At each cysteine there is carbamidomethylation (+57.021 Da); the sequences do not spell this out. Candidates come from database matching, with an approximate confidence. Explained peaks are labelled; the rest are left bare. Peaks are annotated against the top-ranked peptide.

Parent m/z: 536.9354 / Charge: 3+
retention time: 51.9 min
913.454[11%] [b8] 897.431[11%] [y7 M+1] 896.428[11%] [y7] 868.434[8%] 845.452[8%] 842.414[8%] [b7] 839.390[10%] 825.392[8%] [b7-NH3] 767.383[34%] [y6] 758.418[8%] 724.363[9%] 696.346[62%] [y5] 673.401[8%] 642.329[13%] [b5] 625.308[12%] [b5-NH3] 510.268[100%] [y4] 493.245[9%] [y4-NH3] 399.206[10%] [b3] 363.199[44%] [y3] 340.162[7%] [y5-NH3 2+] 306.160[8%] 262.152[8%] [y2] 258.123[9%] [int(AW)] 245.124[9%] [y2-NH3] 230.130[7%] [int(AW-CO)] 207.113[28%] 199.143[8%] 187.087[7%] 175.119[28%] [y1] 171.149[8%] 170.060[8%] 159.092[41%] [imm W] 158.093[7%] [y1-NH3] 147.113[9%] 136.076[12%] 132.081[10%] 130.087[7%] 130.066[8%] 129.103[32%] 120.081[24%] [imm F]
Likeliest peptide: QNRKDAEAWFTSR
Probability: 0.99
Chemical formula: C69H105N23O22 | Bond coverage: 9 of 12 | Source protein: Keratin, type I cytoskeletal 19 (KRT19, P08727) | Residues: 262-274 | Species: Homo sapiens | Order taken from the database: Q1-R3, K4-D5

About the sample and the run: The sample derives from Homo sapiens. The sample: material: colon mucosa biopsy; clinical group: rheumatoid arthritis, gastrointestinal healthy; method: label-free LC-MS/MS, Q Exactive Plus, positive DDA. Method used for fragmentation: HCD.